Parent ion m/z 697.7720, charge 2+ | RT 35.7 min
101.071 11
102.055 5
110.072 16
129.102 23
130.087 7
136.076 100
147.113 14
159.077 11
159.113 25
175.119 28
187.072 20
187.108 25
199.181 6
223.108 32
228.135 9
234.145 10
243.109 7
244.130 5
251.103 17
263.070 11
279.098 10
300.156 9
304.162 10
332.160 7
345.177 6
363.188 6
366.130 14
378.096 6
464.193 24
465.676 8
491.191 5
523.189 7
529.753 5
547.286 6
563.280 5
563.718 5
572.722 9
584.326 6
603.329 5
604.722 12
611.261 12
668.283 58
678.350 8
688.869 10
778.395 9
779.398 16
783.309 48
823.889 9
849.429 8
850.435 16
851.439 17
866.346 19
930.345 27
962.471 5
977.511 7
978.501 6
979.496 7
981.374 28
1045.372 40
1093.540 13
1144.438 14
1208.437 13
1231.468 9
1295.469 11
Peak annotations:
m/z 175.119: y1
m/z 304.162: y2
m/z 464.193: y3
m/z 611.261: y4
m/z 668.283: y5
m/z 783.309: y6
m/z 930.345: y7
m/z 465.676: y7(2+)
m/z 1045.372: y8
m/z 523.189: y8(2+)
m/z 1208.437: y9
m/z 604.722: y9(2+)
m/z 1295.469: y10
m/z 187.108: b2
m/z 866.346: y7-CH4SO
m/z 981.374: y8-CH4SO
m/z 491.191: y8-CH4SO(2+)
m/z 1144.438: y9-CH4SO
m/z 572.722: y9-CH4SO(2+)
m/z 1231.468: y10-CH4SO
m/z 332.160: b3-H2O
m/z 159.113: a2
m/z 223.108: internal SY-CO
m/z 251.103: internal SY
m/z 263.070: internal DM(ox)
m/z 279.098: internal YD
m/z 366.130: internal SYD
m/z 378.096: internal DM(ox)D
m/z 102.055: immonium E
m/z 136.076: immonium Y
Likeliest peptide: VSYDM(ox)DGFC(cam)ER [secure, 99%]
Modifications: oxidation on M5 and carbamidomethylation on C9
Molecular formula: C57H83N15O22S2
Error: +1.1 ppm
Intensity explained: 66%
Backbone bonds with an ion: 10 of 10
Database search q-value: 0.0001
From protein: Unconventional myosin-Ie (Myo1e, E9Q634)
Position in protein: 511-521
Organism: Mus musculus
Measured neutral mass: 1393.529 Da
Stretches of unproven order: none

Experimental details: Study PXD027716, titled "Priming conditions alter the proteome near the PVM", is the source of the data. The biological material was derived from Mus musculus. Sample conditions: strain: T. gondii ME49 expressing GFP and luciferase; material: bone marrow-derived dendritic cells; treatment: Toxoplasma gondii infection; time: 2 h post-infection. Proteolysis was carried out with trypsin. Peptides were fragmented with HCD and the spectra were recorded on Q Exactive HF.